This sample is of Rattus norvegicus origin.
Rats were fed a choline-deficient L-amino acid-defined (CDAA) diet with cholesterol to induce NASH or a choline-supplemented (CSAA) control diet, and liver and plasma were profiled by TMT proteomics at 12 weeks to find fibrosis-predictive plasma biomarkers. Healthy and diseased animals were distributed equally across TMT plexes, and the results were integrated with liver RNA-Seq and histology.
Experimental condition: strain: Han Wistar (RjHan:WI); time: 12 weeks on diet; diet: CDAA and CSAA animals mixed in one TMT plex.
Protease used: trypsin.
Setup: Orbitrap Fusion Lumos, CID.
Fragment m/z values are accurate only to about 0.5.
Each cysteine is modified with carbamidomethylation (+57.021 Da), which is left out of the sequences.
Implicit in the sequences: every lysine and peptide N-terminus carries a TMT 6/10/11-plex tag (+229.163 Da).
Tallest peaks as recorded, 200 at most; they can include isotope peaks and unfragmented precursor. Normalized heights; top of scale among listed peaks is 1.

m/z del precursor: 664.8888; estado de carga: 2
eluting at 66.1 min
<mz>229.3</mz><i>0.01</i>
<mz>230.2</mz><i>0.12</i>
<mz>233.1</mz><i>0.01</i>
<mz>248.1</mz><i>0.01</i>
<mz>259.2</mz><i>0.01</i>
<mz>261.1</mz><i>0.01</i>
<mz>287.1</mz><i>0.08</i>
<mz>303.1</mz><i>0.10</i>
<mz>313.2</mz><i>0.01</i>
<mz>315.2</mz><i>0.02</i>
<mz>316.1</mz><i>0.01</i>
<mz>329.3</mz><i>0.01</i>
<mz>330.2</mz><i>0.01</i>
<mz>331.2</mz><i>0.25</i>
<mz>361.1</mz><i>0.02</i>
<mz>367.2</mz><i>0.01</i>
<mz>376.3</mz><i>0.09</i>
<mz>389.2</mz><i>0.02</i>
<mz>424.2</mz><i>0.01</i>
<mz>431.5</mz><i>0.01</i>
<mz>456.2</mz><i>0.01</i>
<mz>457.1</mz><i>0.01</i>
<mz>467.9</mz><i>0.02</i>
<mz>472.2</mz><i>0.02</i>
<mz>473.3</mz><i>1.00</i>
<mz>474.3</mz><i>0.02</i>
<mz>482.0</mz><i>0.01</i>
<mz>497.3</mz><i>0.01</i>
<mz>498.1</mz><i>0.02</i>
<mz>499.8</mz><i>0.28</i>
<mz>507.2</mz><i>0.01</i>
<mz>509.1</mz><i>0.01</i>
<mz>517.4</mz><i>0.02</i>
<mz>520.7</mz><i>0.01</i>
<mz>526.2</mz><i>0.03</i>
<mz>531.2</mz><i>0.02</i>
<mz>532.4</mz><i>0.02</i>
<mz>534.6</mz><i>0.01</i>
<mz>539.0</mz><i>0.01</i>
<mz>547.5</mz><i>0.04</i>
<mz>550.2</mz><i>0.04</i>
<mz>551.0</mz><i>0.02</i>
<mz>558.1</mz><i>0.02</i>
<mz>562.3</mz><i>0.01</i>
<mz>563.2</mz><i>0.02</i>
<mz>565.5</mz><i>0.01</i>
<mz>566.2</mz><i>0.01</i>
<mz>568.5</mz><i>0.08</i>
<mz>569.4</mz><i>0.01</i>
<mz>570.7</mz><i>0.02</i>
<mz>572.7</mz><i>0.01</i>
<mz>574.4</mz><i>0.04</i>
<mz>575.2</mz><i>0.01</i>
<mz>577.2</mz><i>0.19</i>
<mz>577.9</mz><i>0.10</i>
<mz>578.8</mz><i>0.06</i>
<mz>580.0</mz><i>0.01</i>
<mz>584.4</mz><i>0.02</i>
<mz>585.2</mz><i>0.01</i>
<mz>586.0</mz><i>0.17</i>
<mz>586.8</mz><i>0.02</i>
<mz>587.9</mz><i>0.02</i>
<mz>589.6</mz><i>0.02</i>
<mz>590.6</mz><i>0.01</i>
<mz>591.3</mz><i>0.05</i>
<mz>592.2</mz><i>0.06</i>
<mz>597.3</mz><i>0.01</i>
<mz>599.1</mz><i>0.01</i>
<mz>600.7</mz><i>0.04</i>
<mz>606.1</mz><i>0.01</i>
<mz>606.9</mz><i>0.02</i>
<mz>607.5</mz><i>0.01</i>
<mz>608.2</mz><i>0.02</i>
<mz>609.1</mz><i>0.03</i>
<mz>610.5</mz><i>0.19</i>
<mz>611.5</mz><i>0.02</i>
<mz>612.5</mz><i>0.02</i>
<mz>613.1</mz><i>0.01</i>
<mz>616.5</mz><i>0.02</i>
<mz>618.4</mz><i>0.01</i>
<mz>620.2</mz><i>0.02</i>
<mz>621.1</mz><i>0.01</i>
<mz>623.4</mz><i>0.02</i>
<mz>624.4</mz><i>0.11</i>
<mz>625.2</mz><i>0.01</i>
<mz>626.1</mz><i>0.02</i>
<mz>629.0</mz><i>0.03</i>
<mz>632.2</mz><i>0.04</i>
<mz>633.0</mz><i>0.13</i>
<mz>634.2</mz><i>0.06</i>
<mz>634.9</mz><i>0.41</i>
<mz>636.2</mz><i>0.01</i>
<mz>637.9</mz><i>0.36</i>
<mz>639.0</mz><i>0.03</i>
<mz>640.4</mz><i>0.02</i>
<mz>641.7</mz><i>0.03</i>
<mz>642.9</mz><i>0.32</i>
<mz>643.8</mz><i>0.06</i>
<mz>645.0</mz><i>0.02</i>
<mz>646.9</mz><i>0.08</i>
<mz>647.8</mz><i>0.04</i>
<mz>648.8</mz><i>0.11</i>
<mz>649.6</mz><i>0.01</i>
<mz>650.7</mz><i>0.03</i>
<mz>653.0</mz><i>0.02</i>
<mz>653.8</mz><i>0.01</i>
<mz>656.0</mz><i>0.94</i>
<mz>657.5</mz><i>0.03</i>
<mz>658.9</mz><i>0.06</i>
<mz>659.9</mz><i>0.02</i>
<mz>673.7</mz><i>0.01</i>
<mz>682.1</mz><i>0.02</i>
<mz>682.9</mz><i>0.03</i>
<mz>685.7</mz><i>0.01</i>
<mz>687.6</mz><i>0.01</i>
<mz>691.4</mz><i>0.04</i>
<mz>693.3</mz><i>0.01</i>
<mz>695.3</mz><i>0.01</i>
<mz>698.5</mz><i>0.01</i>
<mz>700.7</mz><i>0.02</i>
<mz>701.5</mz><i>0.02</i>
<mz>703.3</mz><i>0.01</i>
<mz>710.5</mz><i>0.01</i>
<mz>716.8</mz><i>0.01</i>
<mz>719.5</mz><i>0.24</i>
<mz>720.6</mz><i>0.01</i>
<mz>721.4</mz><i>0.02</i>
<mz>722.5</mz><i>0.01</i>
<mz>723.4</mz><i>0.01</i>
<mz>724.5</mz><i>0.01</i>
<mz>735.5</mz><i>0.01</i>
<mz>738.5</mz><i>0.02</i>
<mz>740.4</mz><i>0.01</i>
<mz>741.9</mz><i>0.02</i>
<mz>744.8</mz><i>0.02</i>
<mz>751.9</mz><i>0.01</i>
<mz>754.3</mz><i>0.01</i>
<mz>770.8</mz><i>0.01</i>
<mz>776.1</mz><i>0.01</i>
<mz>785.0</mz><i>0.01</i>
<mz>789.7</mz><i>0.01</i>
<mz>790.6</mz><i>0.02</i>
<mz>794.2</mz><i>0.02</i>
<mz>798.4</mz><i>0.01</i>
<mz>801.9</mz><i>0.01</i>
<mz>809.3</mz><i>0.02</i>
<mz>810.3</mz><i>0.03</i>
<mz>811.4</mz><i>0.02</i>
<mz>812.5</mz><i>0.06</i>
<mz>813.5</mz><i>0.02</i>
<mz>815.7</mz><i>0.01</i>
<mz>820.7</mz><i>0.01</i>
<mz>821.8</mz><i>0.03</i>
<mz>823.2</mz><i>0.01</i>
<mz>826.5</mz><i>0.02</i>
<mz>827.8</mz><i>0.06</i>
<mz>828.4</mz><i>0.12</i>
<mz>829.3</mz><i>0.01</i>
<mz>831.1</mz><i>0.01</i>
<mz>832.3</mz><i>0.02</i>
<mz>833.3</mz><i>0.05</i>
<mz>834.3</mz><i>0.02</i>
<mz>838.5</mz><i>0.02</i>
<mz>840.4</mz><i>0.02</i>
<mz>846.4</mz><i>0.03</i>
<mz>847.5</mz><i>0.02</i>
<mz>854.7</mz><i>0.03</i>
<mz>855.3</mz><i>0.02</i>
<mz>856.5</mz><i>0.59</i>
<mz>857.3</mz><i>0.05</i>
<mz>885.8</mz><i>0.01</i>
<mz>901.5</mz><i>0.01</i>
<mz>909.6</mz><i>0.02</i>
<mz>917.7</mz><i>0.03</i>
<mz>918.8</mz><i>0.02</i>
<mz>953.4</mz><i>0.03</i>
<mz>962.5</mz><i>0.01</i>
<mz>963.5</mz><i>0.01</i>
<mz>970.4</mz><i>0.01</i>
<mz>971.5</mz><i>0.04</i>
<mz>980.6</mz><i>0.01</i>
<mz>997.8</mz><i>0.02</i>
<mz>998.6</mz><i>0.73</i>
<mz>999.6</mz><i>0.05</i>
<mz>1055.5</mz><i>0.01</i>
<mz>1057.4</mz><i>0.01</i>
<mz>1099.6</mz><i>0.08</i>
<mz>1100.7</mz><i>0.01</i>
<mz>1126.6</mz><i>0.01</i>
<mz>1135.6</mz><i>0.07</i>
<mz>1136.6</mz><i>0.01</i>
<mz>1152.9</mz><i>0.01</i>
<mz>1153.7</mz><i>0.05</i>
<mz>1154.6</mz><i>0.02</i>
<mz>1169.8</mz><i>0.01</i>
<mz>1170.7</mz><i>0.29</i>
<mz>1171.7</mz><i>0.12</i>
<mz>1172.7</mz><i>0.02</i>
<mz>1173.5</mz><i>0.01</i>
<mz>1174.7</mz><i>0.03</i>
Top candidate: TPYQHPK (high)
Modified residues: only the fixed ones
Precursor error: -1.8 ppm
Bond coverage: 5 of 6
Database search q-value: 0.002
Precursor neutral mass: 1327.763 Da
Marked peaks: [(376.3, "y(1)"), (473.3, "y(2)"), (610.5, "y(3)"), (738.5, "y(4)"), (998.6, "y(6)"), (499.8, "y(6)^2"), (331.2, "b(1)"), (591.3, "b(3)"), (719.5, "b(4)"), (856.5, "b(5)"), (721.4, "y(4)-NH3"), (838.5, "b(5)-H2O"), (303.1, "a(1)"), (691.4, "a(4)"), (828.4, "a(5)"), (656.0, "prec-H2O^2"), (474.3, "y(2) M+1"), (611.5, "y(3) M+1"), (720.6, "b(4) M+1"), (857.3, "b(5) M+1"), (999.6, "y(6) M+1")]